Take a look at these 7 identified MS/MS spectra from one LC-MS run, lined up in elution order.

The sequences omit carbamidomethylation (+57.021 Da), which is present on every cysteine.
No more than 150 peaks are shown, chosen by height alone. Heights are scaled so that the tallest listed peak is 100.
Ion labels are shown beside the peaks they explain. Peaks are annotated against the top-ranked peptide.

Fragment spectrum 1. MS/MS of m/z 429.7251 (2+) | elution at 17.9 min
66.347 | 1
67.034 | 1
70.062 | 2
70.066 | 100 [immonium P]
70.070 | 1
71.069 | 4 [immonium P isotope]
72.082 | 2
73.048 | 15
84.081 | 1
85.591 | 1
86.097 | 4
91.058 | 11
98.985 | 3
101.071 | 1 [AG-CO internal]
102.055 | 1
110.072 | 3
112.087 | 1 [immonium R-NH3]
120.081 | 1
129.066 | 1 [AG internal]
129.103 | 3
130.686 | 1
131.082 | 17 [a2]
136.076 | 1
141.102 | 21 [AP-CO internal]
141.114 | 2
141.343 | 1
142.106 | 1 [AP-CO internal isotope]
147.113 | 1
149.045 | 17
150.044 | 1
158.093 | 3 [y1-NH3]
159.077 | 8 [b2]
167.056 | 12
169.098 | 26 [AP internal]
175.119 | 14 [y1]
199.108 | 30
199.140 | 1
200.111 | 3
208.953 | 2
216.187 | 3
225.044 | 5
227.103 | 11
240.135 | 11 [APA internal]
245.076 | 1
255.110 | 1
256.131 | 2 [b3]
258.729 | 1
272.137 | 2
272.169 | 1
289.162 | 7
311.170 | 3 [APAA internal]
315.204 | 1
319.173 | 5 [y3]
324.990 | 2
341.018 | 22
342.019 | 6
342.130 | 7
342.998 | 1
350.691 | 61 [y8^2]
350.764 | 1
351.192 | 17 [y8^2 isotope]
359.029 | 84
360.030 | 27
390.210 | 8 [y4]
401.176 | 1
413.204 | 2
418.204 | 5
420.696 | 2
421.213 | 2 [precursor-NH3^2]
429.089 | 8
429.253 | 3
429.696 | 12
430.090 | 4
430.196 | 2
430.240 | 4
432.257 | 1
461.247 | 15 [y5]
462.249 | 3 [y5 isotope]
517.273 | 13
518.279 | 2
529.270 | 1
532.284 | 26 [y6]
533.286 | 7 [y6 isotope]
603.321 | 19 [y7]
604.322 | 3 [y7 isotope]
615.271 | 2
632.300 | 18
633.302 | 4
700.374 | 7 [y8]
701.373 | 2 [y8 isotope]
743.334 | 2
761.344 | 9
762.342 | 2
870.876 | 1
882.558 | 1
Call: SAPAAAAGSR (0.99)
Explained intensity: 49%
From protein: Sorting nexin 1 (SNX1, D8LM83)
Stretches of unproven order: S1-A2, G8-S9

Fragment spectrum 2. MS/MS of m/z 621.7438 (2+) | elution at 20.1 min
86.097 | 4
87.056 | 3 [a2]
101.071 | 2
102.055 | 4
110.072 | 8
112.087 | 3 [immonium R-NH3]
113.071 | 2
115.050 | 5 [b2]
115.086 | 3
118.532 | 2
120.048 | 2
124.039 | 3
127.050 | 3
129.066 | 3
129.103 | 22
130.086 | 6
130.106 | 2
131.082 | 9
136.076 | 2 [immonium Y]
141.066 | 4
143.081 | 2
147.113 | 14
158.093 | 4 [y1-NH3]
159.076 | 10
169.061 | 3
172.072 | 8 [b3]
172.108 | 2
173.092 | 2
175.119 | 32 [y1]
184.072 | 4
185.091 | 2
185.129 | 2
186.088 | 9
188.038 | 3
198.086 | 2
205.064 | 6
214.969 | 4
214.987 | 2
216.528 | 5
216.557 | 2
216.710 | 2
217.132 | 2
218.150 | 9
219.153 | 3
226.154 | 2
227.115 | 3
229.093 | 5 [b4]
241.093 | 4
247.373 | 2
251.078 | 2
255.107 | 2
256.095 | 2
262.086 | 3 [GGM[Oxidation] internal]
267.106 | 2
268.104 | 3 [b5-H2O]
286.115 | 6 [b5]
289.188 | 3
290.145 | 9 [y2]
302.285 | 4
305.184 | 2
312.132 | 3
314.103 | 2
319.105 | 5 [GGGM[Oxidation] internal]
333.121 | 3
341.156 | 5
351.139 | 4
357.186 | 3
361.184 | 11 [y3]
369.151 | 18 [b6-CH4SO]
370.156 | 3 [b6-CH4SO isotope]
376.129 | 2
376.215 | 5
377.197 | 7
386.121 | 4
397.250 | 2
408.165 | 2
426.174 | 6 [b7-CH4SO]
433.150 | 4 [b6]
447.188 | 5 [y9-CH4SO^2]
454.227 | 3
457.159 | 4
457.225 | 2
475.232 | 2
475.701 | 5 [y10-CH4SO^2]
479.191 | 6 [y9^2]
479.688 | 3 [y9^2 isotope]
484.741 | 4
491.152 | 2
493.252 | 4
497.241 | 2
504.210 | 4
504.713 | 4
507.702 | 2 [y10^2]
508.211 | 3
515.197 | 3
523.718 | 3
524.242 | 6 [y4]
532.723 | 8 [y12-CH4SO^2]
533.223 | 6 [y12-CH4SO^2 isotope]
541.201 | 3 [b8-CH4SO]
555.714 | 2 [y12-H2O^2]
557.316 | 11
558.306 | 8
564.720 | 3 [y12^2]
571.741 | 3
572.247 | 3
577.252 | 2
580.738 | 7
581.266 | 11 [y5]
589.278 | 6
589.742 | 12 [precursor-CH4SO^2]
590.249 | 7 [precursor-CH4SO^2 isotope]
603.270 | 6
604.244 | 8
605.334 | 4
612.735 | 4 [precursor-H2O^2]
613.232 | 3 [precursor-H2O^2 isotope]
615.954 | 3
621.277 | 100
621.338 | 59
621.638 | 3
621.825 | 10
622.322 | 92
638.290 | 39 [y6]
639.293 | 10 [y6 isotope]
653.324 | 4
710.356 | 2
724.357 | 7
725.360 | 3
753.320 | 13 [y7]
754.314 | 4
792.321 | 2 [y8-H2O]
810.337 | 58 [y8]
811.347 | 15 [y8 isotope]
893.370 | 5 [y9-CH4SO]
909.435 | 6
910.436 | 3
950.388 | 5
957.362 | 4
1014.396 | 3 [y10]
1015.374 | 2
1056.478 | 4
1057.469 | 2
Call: GGGGGM[Oxidation]GDGGYADR (0.99)
Explained intensity: 36%
From protein: RRM domain-containing protein (Esi_0012_0180, D8LDM1)
Stretches of unproven order: none

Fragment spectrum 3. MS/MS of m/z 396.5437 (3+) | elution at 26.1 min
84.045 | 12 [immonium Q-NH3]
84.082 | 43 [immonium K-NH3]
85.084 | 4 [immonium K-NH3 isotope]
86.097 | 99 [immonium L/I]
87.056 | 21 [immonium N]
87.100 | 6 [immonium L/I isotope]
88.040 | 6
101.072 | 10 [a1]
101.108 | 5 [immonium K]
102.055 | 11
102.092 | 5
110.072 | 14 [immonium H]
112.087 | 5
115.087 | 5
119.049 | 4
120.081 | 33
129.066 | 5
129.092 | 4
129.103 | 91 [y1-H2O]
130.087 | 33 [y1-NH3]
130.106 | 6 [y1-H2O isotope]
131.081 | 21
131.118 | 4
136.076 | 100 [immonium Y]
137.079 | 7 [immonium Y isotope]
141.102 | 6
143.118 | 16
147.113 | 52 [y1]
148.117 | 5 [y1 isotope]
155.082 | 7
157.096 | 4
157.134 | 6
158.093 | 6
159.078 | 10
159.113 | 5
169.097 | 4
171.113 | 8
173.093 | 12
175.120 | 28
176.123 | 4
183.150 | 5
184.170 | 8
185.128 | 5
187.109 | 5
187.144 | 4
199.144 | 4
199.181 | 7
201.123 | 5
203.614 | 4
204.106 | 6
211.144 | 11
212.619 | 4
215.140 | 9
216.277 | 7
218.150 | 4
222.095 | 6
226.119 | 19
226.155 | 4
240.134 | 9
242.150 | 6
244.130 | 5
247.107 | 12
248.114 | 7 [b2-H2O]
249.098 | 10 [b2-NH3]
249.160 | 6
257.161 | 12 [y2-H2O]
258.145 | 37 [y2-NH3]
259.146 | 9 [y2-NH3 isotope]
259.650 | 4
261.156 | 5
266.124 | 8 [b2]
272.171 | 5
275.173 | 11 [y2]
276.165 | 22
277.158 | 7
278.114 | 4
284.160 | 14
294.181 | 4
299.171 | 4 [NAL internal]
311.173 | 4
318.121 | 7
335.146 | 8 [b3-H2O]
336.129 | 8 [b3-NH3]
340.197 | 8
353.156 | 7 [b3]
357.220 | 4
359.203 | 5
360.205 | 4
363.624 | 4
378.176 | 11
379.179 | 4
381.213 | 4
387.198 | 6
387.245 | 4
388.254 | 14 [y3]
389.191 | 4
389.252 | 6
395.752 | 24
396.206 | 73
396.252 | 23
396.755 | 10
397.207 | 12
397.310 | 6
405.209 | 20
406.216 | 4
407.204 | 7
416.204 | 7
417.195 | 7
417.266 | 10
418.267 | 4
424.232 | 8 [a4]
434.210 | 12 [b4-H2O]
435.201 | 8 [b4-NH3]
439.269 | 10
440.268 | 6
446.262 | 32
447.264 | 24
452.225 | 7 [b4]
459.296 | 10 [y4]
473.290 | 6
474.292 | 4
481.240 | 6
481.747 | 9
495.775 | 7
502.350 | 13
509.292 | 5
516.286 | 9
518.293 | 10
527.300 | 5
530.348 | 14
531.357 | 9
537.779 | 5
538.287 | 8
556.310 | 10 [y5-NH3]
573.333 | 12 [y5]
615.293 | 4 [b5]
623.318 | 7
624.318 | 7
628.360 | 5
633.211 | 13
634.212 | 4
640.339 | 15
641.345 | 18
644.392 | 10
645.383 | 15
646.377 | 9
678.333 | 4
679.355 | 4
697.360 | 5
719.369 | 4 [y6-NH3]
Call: QHSVYNALQK (0.99)
Explained intensity: 41%
From protein: 2-C-methyl-D-erythritol 4-phosphate cytidylyltransferase, chloroplastic (CMS, D7G3Q7)
Stretches of unproven order: Q1-H2
Probable co-eluting peptide: KPNVSNVGLEK, charge 3, m/z 395.56; its peaks: 226.155 is b2 | 340.197 is b3 | 439.269 is b4 | 446.262 is y4 | 640.339 is b6

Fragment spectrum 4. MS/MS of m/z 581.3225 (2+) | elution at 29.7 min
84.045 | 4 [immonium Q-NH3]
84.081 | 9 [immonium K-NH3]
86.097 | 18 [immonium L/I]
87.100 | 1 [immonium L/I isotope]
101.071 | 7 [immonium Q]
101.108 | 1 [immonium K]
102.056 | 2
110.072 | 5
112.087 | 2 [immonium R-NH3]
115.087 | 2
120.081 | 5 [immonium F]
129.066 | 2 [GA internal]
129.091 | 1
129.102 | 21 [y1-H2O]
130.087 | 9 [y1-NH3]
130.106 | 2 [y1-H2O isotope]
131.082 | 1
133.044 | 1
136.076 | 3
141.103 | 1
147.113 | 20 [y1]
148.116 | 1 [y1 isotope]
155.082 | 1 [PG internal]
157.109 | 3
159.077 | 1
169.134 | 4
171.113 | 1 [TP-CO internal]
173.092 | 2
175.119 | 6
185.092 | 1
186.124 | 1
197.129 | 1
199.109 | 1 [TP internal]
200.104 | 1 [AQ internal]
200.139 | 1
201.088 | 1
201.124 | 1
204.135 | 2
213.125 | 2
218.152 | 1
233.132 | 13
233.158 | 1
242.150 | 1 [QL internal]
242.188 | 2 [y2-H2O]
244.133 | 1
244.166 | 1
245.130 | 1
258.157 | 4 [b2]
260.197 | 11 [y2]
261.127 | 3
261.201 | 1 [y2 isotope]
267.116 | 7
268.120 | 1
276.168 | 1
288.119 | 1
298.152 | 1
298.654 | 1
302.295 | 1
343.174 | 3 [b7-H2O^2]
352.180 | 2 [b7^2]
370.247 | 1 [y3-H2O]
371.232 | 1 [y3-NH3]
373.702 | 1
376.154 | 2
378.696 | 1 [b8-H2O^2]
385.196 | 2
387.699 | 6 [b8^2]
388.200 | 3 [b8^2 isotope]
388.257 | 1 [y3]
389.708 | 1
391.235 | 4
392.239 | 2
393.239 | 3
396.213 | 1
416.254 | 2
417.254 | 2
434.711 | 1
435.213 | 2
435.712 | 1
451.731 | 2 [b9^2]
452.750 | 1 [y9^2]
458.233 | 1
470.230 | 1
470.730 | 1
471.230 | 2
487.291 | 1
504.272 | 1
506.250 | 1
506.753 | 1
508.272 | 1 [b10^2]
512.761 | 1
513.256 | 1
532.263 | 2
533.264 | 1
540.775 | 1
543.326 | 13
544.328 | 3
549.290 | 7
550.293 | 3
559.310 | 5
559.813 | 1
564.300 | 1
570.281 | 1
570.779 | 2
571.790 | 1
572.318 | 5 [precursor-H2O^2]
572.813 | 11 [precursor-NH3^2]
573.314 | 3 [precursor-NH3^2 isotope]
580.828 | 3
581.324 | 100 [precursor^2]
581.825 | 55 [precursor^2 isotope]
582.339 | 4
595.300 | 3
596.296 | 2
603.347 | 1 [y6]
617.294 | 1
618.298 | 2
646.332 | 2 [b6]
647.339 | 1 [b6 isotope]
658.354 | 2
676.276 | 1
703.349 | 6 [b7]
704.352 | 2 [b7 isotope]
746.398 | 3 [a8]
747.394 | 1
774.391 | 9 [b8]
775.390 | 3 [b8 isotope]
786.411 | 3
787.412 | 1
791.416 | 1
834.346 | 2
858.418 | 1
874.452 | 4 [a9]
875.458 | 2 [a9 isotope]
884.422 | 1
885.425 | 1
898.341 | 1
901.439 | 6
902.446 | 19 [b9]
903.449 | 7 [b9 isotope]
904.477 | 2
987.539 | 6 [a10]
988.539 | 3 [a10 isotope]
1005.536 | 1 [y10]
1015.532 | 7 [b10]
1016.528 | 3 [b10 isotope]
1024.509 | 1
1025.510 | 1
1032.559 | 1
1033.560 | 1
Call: RTPGFSGAQLK (0.99)
Explained intensity: 67%
From protein: FtsH protease (FTSH, D8LBE1)
Stretches of unproven order: P3-F5

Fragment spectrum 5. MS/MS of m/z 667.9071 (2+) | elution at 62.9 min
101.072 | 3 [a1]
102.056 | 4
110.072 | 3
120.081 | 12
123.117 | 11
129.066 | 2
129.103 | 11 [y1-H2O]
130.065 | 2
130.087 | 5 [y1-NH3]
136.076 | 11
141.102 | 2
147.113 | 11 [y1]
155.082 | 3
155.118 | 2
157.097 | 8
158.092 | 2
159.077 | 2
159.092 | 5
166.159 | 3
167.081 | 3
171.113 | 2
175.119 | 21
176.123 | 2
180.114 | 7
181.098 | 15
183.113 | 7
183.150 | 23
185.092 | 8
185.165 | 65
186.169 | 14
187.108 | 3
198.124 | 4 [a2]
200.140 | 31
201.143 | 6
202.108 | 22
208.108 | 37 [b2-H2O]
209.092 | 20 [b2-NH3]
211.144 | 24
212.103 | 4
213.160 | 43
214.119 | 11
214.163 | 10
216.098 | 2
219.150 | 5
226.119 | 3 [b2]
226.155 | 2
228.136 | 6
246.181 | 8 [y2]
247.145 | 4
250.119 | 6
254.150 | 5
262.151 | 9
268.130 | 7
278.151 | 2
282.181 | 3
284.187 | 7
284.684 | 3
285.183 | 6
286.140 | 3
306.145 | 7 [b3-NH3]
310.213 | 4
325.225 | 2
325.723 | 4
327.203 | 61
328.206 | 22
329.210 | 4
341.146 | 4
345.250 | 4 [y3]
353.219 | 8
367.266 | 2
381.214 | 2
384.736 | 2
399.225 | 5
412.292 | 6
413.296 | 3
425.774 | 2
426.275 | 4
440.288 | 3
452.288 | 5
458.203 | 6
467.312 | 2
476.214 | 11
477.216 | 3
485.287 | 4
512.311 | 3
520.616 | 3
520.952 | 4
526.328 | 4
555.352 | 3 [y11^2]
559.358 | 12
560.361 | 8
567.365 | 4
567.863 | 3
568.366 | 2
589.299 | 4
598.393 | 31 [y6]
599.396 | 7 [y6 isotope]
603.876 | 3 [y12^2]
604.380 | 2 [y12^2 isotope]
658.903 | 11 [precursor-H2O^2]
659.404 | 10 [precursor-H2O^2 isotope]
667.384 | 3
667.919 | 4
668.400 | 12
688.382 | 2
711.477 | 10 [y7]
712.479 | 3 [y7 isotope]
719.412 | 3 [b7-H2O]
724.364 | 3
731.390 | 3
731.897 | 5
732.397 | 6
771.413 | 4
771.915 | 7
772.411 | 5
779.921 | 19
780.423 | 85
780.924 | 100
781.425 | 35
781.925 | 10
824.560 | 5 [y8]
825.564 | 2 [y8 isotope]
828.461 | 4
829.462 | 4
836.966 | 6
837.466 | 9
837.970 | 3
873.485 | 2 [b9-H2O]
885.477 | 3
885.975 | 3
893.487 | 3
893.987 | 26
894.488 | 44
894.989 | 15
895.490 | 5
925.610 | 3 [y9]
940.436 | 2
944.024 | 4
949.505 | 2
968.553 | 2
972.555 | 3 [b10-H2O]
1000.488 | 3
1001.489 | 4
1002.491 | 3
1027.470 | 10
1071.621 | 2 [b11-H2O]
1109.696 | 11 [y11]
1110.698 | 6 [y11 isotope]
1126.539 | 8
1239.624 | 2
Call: QPPSTIIPGVVVK (0.99)
Explained intensity: 17%
From protein: Uncharacterized protein (Esi_0017_0120, D7FML9)
Stretches of unproven order: P3-S4, P8-V10

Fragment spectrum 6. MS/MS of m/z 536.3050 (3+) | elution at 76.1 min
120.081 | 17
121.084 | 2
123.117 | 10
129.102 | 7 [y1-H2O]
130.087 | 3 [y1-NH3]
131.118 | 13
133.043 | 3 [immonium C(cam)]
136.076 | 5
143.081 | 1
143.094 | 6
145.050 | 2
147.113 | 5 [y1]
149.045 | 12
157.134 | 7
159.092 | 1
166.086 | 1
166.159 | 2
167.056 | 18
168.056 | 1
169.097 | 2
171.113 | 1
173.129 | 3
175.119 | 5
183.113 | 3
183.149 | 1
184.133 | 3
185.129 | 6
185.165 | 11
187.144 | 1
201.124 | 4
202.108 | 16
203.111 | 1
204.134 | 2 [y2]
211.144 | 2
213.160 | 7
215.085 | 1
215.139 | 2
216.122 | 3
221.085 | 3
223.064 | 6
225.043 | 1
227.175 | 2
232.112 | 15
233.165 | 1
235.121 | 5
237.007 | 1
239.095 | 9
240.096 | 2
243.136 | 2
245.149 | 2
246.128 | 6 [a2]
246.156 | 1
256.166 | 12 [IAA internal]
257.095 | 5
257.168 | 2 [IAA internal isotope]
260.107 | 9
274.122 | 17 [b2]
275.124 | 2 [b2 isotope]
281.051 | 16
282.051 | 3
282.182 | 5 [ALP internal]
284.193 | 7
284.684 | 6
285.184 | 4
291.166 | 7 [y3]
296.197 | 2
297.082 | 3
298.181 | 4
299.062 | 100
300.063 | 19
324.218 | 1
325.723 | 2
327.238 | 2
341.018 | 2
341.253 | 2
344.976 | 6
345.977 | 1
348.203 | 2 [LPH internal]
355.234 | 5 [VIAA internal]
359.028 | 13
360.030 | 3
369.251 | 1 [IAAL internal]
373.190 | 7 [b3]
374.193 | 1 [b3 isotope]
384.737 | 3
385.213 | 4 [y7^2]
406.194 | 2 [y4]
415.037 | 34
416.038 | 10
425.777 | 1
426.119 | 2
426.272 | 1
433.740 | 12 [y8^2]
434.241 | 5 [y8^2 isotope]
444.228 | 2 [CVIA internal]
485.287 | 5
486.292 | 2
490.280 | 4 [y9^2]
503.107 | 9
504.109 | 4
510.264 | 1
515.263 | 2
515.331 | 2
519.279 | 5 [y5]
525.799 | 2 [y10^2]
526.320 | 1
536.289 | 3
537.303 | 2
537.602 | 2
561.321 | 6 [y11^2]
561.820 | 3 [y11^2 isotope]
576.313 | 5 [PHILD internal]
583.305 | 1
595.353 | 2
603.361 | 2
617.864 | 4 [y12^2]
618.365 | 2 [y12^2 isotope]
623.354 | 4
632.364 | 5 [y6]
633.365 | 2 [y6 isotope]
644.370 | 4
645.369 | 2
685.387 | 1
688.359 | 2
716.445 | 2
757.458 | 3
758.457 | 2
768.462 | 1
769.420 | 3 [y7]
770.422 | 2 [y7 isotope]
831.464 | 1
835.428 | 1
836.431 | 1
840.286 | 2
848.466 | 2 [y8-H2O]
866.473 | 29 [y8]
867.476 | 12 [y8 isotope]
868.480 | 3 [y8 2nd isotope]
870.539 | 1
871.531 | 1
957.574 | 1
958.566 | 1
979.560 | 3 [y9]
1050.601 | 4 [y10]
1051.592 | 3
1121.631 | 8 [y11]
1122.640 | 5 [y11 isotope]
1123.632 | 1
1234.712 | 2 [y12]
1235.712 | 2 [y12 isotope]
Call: ICVIAALPHILDSGK (0.99)
Explained intensity: 29%
From protein: Thioredoxin domain-containing protein (Esi_0538_0003, D8LPV4)
Stretches of unproven order: I1-C2

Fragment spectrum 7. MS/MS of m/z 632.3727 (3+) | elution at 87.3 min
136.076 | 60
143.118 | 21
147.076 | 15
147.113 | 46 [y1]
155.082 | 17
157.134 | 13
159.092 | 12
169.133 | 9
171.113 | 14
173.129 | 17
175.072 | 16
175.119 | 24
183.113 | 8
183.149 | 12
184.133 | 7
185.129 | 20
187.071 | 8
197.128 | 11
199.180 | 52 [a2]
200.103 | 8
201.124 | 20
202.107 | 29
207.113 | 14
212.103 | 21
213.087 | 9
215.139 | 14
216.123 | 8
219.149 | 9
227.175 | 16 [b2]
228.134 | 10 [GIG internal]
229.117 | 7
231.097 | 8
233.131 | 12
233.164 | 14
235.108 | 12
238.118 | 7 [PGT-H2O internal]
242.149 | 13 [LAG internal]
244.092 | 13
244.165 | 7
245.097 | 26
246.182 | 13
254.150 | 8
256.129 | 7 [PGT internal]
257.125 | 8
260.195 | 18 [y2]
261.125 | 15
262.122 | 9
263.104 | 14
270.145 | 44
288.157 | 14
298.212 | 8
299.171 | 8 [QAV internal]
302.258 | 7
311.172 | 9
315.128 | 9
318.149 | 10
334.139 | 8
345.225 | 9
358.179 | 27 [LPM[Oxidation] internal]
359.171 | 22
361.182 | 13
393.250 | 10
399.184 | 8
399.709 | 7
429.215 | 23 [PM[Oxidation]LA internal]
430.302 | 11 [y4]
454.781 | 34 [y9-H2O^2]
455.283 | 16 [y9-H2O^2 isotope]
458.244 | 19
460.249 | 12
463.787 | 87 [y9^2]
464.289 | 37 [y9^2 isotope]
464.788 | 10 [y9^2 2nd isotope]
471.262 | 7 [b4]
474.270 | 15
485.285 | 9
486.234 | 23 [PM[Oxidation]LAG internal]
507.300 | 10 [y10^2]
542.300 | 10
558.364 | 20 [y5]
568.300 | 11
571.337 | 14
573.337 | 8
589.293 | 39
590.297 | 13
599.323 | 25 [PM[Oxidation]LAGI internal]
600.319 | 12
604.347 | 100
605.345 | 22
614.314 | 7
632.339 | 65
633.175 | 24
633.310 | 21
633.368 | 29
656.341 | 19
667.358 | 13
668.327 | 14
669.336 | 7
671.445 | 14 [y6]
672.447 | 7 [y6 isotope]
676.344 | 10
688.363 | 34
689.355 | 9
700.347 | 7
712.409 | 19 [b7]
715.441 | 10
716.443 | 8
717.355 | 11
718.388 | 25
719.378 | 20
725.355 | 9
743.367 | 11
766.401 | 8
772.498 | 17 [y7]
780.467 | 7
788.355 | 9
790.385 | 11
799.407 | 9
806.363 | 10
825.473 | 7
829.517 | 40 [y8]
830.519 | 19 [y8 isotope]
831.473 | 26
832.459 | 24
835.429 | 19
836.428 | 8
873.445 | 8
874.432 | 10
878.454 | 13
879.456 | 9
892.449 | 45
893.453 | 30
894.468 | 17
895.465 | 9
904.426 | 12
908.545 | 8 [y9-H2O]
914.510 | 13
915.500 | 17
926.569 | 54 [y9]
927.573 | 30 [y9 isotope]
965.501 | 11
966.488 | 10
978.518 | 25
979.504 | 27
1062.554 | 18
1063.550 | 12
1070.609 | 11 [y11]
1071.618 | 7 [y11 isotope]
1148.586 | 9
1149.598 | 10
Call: LLPM[Oxidation]LAGIGSPGTIQAVLK (0.99)
Explained intensity: 28%
From protein: Uncharacterized protein (Esi_0049_0049, D7G2X3)
Stretches of unproven order: P3-M4, L5-G7, A16-V17
Probable co-eluting peptide: SSIFDAGAGIM[Oxidation]LNPNFVK, charge 3, m/z 632.99; its peaks: 175.072 is b2 | 246.182 is y2 | 288.157 is b3 | 393.250 is y3 | 604.347 is y5 | 718.388 is y6 | 806.363 is b9 | 831.473 is y7

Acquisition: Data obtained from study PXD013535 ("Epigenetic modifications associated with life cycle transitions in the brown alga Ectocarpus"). The sample material stems from Ectocarpus siliculosus. Conditions of this sample: strain: Ec32; material: histones from isolated nuclei; extract: acid-extracted histones, SDS-PAGE gel band, protease digest. The sample was digested using trypsin. The spectra come from Q Exactive HF-X, and fragmentation was by HCD.